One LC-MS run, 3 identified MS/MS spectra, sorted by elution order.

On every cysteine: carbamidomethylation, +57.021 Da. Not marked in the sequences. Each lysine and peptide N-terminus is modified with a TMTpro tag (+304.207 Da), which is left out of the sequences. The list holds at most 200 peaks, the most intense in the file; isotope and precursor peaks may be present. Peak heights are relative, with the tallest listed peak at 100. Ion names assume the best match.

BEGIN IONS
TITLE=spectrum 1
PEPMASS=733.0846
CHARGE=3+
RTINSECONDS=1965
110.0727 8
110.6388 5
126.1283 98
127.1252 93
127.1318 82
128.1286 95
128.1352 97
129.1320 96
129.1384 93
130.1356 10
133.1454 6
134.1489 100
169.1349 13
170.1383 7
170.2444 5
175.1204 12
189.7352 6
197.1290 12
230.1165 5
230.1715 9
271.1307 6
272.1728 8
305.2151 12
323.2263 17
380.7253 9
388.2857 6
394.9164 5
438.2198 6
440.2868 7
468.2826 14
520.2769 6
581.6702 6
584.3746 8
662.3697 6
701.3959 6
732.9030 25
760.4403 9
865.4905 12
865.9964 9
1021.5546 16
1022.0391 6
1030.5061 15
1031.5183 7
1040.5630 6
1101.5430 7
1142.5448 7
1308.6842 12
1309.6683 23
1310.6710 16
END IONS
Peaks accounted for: 175.1204 y1 +R; 1030.5061 y8; 1101.5430 y9 +A; 865.4905 y12²⁺ +PVK; 468.2826 b1 +Y; 584.3746 b5²⁺; 440.2868 a1; 305.2151 tag ion; 126.1283 reporter ion; 127.1252 reporter ion; 127.1318 reporter ion; 128.1286 reporter ion; 128.1352 reporter ion; 129.1320 reporter ion; 129.1384 reporter ion; 130.1356 reporter ion; 133.1454 reporter ion; 134.1489 reporter ion; 865.9964 y12²⁺ 13C; 1031.5183 y8 13C
Possible sequences:
#1 YPVKAPLEEQQMR, probability 90%
Calculated monoisotopic mass: 2196.2222 Da

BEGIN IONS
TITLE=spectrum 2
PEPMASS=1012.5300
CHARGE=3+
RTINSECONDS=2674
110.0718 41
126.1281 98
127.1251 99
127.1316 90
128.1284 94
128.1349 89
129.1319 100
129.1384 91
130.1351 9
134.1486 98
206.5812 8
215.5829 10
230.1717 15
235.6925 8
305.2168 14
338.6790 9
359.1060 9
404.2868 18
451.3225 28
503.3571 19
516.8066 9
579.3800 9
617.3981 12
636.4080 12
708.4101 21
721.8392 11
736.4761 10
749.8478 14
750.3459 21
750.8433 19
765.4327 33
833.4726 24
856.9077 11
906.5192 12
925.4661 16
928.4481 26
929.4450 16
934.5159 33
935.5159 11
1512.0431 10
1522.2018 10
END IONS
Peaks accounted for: 451.3225 y1 +K; 579.3800 y2 +Q; 636.4080 y3 +G; 833.4726 y13²⁺; 928.4481 b5; 749.8478 b11²⁺; 110.0718 immonium H; 305.2168 tag ion; 126.1281 reporter ion; 127.1251 reporter ion; 127.1316 reporter ion; 128.1284 reporter ion; 128.1349 reporter ion; 129.1319 reporter ion; 129.1384 reporter ion; 130.1351 reporter ion; 134.1486 reporter ion; 750.3459 b11²⁺ 13C; 750.8433 b11²⁺ 13C2; 929.4450 b5 13C
Possible sequences:
#1 NHQEDPSEEAGVLEYANLVGQK, probability 90%
Calculated monoisotopic mass: 3034.5493 Da

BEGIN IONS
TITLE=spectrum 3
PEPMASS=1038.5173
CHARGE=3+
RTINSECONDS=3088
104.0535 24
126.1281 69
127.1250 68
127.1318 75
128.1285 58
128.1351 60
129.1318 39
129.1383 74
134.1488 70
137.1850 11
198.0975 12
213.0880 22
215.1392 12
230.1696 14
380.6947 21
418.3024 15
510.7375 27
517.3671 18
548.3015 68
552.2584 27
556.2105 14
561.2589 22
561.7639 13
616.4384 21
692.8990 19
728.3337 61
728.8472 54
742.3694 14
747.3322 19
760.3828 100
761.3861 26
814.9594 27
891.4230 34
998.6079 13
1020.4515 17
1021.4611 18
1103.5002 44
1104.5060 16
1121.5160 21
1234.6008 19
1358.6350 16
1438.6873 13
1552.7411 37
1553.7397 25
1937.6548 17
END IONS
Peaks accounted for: 747.3322 y7; 1103.5002 y11; 552.2584 y11²⁺; 1358.6350 y14 +PGT; 728.3337 y15²⁺ +P; 1552.7411 y16 +P; 548.3015 b3 +GGE; 760.3828 b5 +PD; 891.4230 b6 +M; 1121.5160 b8 +ET; 1234.6008 b9 +L; 742.3694 b5-H2O; 213.0880 int(PD); 215.1392 int(TL); 104.0535 immonium M; 126.1281 reporter ion; 127.1250 reporter ion; 127.1318 reporter ion; 128.1285 reporter ion; 128.1351 reporter ion; 129.1318 reporter ion; 129.1383 reporter ion; 134.1488 reporter ion; 761.3861 b5 13C; 1104.5060 y11 13C; 1553.7397 y16 13C
Possible sequences:
#1 GGEPDMETLILTPPPGTAGLDEEGEAGR, probability 90%
Calculated monoisotopic mass: 3112.5195 Da

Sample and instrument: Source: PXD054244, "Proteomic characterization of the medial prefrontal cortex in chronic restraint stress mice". The analysed material came from Mus musculus. Chronic restraint stress was used to model depression in mice, and proteins of the medial prefrontal cortex were compared between stressed and control mice by TMT-labelled quantitative proteomics. Differential proteins were analysed for functional enrichment, pointing to synaptic function, autophagy and Wnt2b/beta-catenin signalling. Medial prefrontal cortex lysed in SDS buffer with protease inhibitors, reduced with DTT, alkylated with iodoacetamide, acetone precipitated, digested, TMT labelled; LC-MS/MS on Orbitrap Fusion Lumos. Sample conditions: material: medial prefrontal cortex. Enzyme: trypsin. Measured on Orbitrap Fusion Lumos.